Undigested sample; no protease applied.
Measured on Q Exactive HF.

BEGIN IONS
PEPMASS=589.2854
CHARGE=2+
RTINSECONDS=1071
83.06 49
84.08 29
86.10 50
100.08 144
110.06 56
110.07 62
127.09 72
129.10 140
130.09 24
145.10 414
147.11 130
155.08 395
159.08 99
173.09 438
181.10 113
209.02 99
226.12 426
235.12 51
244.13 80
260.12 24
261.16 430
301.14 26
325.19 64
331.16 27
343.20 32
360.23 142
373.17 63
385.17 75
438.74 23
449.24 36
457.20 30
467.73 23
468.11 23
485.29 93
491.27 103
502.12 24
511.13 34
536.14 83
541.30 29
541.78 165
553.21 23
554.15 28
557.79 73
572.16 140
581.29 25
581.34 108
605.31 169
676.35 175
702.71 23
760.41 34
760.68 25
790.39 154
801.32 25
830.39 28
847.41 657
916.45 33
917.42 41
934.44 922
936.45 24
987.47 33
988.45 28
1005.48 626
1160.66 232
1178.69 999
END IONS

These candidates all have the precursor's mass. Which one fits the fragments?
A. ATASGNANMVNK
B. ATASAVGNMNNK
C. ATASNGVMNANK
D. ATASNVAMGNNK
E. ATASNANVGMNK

A

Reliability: near certain
Matched peaks:
y1 147.11
y2 261.16
y3 360.23
y4 491.27
y5 605.31
y6 676.35
y7 790.39
y8 847.41
y9 934.44
y9^2+ 467.73
y10 1005.48
b2 173.09
b3 244.13
b4 331.16
b10 917.42
y1-H2O 129.10
y1-NH3 130.09
y3-NH3 343.20
y8-NH3 830.39
y10-H2O 987.47
y10-NH3 988.45
b2-H2O 155.08
b3-H2O 226.12
b9-NH3 801.32
a2 145.10
int. AS 159.08
int. TAS 260.12
imm K-NH3 84.08